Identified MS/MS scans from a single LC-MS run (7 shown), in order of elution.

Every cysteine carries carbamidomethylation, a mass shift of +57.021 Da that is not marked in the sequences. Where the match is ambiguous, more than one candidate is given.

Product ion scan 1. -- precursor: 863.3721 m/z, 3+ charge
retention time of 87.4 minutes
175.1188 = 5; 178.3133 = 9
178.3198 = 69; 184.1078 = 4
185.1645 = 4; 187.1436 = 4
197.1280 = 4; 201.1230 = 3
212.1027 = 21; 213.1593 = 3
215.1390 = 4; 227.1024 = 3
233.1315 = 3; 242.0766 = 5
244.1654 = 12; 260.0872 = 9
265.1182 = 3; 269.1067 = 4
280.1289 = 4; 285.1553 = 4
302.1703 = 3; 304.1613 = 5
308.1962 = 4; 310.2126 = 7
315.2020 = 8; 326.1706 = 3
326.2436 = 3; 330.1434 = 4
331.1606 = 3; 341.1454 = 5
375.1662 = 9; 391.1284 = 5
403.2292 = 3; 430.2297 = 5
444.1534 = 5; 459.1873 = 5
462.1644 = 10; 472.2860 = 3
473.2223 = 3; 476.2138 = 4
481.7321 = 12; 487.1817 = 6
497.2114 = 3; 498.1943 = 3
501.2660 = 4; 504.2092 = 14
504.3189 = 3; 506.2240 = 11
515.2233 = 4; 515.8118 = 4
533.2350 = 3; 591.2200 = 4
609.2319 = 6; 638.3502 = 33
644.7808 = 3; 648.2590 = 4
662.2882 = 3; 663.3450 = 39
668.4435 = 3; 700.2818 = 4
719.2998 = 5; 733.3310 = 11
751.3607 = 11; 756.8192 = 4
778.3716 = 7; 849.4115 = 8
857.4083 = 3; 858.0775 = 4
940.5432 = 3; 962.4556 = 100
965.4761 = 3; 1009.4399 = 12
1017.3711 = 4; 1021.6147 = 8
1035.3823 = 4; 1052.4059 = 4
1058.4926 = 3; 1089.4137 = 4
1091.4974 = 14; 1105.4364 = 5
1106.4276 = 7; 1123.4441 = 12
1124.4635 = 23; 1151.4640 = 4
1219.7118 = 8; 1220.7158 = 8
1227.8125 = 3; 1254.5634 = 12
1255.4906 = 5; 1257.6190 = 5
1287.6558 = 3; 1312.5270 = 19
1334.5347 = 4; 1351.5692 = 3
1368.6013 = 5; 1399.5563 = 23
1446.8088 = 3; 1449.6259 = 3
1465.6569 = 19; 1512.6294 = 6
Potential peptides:
1) DGSMAFGSNGGAAPNYEPNSYADAPK (confident, 99%)
Annotated peaks: 244.1654 [y2], 315.2020 [y3], 430.2297 [y4], 501.2660 [y5], 751.3607 [y7], 962.4556 [y9], 481.7321 [y9(2+)], 1091.4974 [y10], 1254.5634 [y11], 1368.6013 [y12], 1465.6569 [y13], 733.3310 [y13(2+)], 260.0872 [b3], 391.1284 [b4], 462.1644 [b5], 609.2319 [b6], 1052.4059 [b12], 1123.4441 [b13], 1334.5347 [b15], 473.2223 [y9-17(2+)], 1351.5692 [y12-17], 242.0766 [b3-18], 444.1534 [b5-18], 591.2200 [b6-18], 1035.3823 [b12-17], 1105.4364 [b13-18], 1106.4276 [b13-17], 341.1454 [internal EPN], 375.1662 [internal PNY], 504.2092 [internal PNYE], 533.2350 [internal PNSYA], 648.2590 [internal PNSYAD]

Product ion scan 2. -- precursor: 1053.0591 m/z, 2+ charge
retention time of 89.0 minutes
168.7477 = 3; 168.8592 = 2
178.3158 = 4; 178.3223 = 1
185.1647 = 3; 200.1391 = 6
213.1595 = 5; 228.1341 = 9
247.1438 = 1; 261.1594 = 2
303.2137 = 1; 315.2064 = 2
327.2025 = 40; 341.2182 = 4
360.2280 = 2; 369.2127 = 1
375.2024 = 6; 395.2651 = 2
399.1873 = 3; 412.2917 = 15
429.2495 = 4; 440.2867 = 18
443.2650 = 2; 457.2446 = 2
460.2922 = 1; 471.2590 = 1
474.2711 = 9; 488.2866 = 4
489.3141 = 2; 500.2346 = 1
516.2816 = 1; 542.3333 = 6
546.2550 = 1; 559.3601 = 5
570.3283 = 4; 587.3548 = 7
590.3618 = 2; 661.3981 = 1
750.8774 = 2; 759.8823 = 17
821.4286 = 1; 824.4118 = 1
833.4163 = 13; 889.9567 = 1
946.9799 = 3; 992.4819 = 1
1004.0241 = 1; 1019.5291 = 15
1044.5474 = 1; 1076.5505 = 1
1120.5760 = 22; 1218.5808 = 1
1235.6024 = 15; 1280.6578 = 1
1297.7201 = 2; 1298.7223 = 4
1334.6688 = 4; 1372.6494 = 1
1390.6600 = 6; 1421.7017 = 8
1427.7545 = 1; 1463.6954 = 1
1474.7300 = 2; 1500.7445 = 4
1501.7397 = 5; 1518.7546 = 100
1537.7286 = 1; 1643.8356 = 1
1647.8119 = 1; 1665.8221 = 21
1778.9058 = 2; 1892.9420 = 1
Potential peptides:
1) VLNIFPSVDTPTCATSVRK (confident, 99%)
Annotated peaks: 303.2137 [y2], 489.3141 [y4], 590.3618 [y5], 661.3981 [y6], 821.4286 [y7], 1019.5291 [y9], 1120.5760 [y10], 1235.6024 [y11], 1334.6688 [y12], 1421.7017 [y13], 1518.7546 [y14], 759.8823 [y14(2+)], 1665.8221 [y15], 833.4163 [y15(2+)], 1778.9058 [y16], 889.9567 [y16(2+)], 1892.9420 [y17], 946.9799 [y17(2+)], 213.1595 [b2], 327.2025 [b3], 440.2867 [b4], 587.3548 [b5], 1218.5808 [y11-17], 1500.7445 [y14-18], 1501.7397 [y14-17], 750.8774 [y14-18(2+)], 1647.8119 [y15-18], 824.4118 [y15-18(2+)], 570.3283 [b5-17], 185.1647 [a2], 412.2917 [a4], 559.3601 [a5], 1044.5474 [precursor-17(2+)], 200.1391 [internal LN-28], 228.1341 [internal LN], 261.1594 [internal IF], 341.2182 [internal LNI], 375.2024 [internal NIF], 399.1873 [internal PSVD], 488.2866 [internal LNIF], 500.2346 [internal PSVDT]

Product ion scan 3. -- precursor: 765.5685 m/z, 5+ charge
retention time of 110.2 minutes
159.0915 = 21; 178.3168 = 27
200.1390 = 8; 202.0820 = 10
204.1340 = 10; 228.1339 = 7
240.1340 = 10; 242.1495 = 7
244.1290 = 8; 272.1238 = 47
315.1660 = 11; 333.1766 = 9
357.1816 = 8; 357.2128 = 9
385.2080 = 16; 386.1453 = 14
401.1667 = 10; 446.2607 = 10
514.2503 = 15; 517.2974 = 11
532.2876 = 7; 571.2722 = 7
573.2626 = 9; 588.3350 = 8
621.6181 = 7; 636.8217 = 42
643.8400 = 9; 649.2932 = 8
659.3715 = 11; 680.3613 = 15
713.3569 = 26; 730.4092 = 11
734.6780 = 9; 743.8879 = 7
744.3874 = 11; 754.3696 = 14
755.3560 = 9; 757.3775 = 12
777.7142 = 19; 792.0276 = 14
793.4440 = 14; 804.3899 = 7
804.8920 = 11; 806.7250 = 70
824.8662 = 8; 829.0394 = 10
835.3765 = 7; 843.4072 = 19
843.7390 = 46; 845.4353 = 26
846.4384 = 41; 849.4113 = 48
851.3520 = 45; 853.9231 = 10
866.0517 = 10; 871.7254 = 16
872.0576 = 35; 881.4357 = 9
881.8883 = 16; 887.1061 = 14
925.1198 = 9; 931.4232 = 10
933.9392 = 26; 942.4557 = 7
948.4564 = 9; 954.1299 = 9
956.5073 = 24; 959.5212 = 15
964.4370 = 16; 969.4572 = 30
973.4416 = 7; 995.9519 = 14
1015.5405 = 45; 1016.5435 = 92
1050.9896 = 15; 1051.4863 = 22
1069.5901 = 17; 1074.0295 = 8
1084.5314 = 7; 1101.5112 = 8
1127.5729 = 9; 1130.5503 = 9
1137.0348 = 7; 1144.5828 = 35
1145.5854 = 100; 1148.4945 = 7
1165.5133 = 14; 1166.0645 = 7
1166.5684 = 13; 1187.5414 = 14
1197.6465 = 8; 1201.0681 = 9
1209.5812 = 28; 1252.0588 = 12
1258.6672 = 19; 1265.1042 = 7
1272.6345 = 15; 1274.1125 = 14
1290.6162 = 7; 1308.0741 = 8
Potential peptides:
1) SDKAGNYDLSNLQSANYYRPSWTETWRPGFTAK (probable, 90%)
Annotated peaks: 532.2876 [y9(2+)], 1130.5503 [y18(2+)], 1166.0645 [y19(2+)], 777.7142 [y19(3+)], 1209.5812 [y20(2+)], 806.7250 [y20(3+)], 849.4113 [y21(3+)], 887.1061 [y22(3+)], 925.1198 [y23(3+)], 954.1299 [y24(3+)], 1084.5314 [y27(3+)], 573.2626 [b6], 851.3520 [b8], 964.4370 [b9], 1165.5133 [b11], 200.1390 [y2-18], 1201.0681 [y20-17(2+)], 1265.1042 [y21-17(2+)], 1148.4945 [b11-17], 315.1660 [internal DKA], 159.0915 [imm. W], 1166.5684 [y19(2+)+i]
Likely interfering peptide: GDVIEGLDAAAALEGK/2 at m/z 764.90, with 204.1340 [y2], 272.1238 [b3], 333.1766 [y3], 385.2080 [b4], 446.2607 [y4], 514.2503 [b5], 517.2974 [y5], 571.2722 [b6], 588.3350 [y6], 659.3715 [y7], 730.4092 [y8], 845.4353 [y9], 1015.5405 [y11], 1144.5828 [y12]

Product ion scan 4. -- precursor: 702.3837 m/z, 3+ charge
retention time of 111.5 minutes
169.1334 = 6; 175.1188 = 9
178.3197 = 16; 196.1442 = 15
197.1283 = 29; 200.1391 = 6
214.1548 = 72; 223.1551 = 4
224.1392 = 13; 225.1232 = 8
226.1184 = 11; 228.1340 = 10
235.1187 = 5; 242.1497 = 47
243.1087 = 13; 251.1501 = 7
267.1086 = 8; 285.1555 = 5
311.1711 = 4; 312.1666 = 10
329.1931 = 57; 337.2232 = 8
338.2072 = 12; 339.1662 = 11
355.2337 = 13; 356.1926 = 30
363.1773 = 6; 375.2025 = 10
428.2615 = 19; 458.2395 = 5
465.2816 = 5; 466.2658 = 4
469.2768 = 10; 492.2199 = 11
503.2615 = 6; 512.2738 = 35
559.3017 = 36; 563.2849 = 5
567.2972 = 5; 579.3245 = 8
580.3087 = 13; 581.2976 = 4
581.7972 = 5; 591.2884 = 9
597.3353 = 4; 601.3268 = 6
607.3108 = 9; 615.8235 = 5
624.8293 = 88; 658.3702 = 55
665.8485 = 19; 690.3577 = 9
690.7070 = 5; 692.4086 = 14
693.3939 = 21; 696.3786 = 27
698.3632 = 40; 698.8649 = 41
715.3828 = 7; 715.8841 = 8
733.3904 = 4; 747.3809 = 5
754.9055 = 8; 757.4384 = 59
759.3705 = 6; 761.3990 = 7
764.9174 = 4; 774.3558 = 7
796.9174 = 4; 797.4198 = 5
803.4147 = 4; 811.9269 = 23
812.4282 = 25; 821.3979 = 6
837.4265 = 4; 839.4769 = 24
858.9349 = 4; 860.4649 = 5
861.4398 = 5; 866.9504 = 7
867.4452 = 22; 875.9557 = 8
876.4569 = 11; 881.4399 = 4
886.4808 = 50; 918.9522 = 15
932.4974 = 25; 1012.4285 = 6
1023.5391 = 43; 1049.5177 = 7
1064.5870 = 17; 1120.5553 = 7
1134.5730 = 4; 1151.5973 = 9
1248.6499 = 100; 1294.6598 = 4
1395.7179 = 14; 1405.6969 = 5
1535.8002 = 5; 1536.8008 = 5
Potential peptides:
1) QILQNLFPQHEVVMVPGR (confident, 99%)
Annotated peaks: 175.1188 [y1], 329.1931 [y3], 428.2615 [y4], 559.3017 [y5], 658.3702 [y6], 757.4384 [y7], 886.4808 [y8], 1023.5391 [y9], 512.2738 [y9(2+)], 1151.5973 [y10], 1248.6499 [y11], 624.8293 [y11(2+)], 1395.7179 [y12], 698.3632 [y12(2+)], 754.9055 [y13(2+)], 811.9269 [y14(2+)], 875.9557 [y15(2+)], 932.4974 [y16(2+)], 242.1497 [b2], 355.2337 [b3], 597.3353 [b5], 312.1666 [y3-17], 1134.5730 [y10-17], 567.2972 [y10-18(2+)], 615.8235 [y11-18(2+)], 803.4147 [y14-17(2+)], 866.9504 [y15-18(2+)], 867.4452 [y15-17(2+)], 224.1392 [b2-18], 225.1232 [b2-17], 337.2232 [b3-18], 338.2072 [b3-17], 465.2816 [b4-18], 466.2658 [b4-17], 579.3245 [b5-18], 580.3087 [b5-17], 692.4086 [b6-18], 693.3939 [b6-17], 839.4769 [b7-18], 1064.5870 [b9-18], 601.3268 [b10-18(2+)], 665.8485 [b11-18(2+)], 715.3828 [b12-18(2+)], 764.9174 [b13-18(2+)], 214.1548 [a2], 696.3786 [precursor-18(3+)], 169.1334 [internal VP-28], 197.1283 [internal VP], 200.1391 [internal NL-28], 226.1184 [internal PQ], 228.1340 [internal NL], 243.1087 [internal QN], 267.1086 [internal HE], 356.1926 [internal LQN], 363.1773 [internal PQH], 375.2025 [internal NLF], 469.2768 [internal ILQN], 492.2199 [internal PQHE], 503.2615 [internal QNLF], 591.2884 [internal PQHEV], 690.3577 [internal PQHEVV], 698.8649 [y12(2+)+i], 715.8841 [b12-18(2+)+i], 812.4282 [y14(2+)+i], 876.4569 [y15(2+)+i]

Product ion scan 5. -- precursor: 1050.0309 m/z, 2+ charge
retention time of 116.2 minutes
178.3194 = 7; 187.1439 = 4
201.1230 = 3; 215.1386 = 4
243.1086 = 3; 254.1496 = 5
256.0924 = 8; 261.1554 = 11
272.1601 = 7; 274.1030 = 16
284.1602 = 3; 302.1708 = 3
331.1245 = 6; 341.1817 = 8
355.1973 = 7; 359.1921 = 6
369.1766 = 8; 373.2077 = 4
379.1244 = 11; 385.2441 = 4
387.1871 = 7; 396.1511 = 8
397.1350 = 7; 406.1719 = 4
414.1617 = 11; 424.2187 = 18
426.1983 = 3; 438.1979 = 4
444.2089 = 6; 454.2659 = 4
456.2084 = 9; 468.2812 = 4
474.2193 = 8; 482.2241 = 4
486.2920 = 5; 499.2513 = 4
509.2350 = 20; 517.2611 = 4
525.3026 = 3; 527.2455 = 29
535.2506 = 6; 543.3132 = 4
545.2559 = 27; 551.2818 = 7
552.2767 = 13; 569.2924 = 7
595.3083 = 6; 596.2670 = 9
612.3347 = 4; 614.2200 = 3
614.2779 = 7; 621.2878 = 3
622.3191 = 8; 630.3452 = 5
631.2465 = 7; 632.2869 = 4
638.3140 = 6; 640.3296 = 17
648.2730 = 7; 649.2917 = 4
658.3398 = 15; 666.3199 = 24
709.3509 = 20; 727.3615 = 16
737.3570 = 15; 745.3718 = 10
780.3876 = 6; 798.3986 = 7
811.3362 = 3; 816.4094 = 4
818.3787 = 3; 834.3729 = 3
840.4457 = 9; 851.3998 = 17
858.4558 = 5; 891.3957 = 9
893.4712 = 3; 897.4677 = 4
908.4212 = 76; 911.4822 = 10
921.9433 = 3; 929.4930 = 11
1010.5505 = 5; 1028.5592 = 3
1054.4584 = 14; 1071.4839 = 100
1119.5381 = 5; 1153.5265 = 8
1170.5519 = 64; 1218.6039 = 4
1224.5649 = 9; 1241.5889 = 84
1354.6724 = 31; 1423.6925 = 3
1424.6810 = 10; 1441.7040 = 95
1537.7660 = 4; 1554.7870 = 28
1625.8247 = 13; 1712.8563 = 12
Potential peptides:
1) GDTLSAISLAVYGNANQYNK (probable, 90%)
Annotated peaks: 261.1554 [y2], 424.2187 [y3], 552.2767 [y4], 666.3199 [y5], 737.3570 [y6], 851.3998 [y7], 908.4212 [y8], 1071.4839 [y9], 1170.5519 [y10], 1241.5889 [y11], 1354.6724 [y12], 1441.7040 [y13], 1554.7870 [y14], 1625.8247 [y15], 1712.8563 [y16], 274.1030 [b3], 387.1871 [b4], 474.2193 [b5], 545.2559 [b6], 658.3398 [b7], 745.3718 [b8], 858.4558 [b9], 929.4930 [b10], 1028.5592 [b11], 535.2506 [y4-17], 649.2917 [y5-17], 834.3729 [y7-17], 891.3957 [y8-17], 1054.4584 [y9-17], 1153.5265 [y10-17], 1224.5649 [y11-17], 1423.6925 [y13-18], 1424.6810 [y13-17], 1537.7660 [y14-17], 256.0924 [b3-18], 369.1766 [b4-18], 456.2084 [b5-18], 527.2455 [b6-18], 640.3296 [b7-18], 727.3615 [b8-18], 840.4457 [b9-18], 911.4822 [b10-18], 1010.5505 [b11-18], 359.1921 [a4], 517.2611 [a6], 630.3452 [a7], 187.1439 [internal TL-28], 201.1230 [internal LS], 215.1386 [internal TL], 243.1086 [internal NQ], 254.1496 [internal LSA-18], 272.1601 [internal LSA], 284.1602 [internal TLS-18], 302.1708 [internal TLS], 373.2077 [internal TLSA], 385.2441 [internal LSAI], 406.1719 [internal NQY]

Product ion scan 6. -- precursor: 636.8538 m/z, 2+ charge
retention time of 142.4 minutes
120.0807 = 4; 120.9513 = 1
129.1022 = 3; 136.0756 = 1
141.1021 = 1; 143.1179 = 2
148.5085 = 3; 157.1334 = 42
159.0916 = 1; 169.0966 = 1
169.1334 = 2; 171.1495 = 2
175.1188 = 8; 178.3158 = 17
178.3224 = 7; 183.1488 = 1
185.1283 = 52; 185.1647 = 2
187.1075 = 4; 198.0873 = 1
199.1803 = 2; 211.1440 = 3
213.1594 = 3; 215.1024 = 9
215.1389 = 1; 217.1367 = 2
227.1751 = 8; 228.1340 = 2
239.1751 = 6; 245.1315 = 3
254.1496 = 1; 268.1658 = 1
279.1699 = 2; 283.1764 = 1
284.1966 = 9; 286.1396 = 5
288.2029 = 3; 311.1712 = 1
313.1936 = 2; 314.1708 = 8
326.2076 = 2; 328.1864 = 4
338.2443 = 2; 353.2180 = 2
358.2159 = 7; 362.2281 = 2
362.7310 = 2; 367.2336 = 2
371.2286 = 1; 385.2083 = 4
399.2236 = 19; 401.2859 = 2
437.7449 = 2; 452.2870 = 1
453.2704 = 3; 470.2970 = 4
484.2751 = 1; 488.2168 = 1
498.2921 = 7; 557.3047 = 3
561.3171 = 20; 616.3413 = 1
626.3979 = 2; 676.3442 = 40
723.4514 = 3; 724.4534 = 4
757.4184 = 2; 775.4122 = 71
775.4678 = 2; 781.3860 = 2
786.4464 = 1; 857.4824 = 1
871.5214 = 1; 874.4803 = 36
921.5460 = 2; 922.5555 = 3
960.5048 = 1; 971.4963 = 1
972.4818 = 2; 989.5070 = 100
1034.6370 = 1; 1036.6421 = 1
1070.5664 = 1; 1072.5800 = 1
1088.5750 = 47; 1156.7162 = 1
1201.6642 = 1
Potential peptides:
1) ALVDVVDCLLR (confident, 99%)
Annotated peaks: 175.1188 [y1], 288.2029 [y2], 401.2859 [y3], 561.3171 [y4], 676.3442 [y5], 775.4122 [y6], 874.4803 [y7], 437.7449 [y7(2+)], 989.5070 [y8], 1088.5750 [y9], 1201.6642 [y10], 185.1283 [b2], 284.1966 [b3], 399.2236 [b4], 498.2921 [b5], 971.4963 [y8-18], 972.4818 [y8-17], 1070.5664 [y9-18], 157.1334 [a2], 371.2286 [a4], 470.2970 [a5], 185.1647 [internal LV-28], 187.1075 [internal VD-28], 199.1803 [internal LL-28], 213.1594 [internal LV], 215.1024 [internal VD], 227.1751 [internal LL], 314.1708 [internal VDV], 328.1864 [internal LVD], 488.2168 [internal VDCL]
Likely interfering peptide: ALRQPLLEIFPPALLGR/3 at m/z 635.39, with 626.3979 [y6], 723.4514 [y7], 921.5460 [b8], 1034.6370 [b9]

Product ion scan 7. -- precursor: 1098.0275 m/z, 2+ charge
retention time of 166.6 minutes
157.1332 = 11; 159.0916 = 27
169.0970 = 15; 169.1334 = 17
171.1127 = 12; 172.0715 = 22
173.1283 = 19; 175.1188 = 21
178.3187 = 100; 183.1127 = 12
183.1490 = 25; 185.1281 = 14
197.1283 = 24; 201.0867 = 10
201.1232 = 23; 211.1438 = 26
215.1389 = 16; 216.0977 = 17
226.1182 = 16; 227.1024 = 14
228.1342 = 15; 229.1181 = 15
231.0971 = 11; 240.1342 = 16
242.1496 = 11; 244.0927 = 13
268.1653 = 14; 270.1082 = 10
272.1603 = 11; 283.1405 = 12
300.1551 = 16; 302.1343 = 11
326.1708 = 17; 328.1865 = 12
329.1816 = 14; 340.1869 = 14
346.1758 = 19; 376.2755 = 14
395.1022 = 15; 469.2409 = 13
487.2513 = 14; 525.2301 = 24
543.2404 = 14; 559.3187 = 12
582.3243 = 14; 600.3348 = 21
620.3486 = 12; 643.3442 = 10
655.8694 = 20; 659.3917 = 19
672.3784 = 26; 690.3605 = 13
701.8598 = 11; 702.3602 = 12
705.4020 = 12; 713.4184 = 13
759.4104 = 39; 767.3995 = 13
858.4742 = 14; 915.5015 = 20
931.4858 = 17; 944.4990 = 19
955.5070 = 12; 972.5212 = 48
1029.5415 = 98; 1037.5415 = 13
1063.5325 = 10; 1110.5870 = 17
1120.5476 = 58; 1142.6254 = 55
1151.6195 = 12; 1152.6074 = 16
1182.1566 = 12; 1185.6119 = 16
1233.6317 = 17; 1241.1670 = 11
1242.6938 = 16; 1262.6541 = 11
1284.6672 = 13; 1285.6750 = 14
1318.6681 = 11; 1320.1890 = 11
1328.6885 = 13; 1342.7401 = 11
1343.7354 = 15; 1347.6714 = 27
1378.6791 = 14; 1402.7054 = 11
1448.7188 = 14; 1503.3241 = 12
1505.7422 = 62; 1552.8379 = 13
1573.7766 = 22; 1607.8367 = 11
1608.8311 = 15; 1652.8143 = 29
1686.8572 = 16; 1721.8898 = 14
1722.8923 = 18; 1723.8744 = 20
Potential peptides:
1) EIDNAFGTNIGEMLMAAIER (confident, 99%)
Annotated peaks: 175.1188 [y1], 559.3187 [y5], 690.3605 [y6], 1063.5325 [y9], 1120.5476 [y10], 1233.6317 [y11], 1347.6714 [y12], 1448.7188 [y13], 1505.7422 [y14], 1652.8143 [y15], 543.2404 [b5], 525.2301 [b5-18], 215.1389 [a2]

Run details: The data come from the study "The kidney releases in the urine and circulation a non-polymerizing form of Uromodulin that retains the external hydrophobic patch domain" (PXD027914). Proteins were subjected to digestion with trypsin. Fragmentation used: HCD.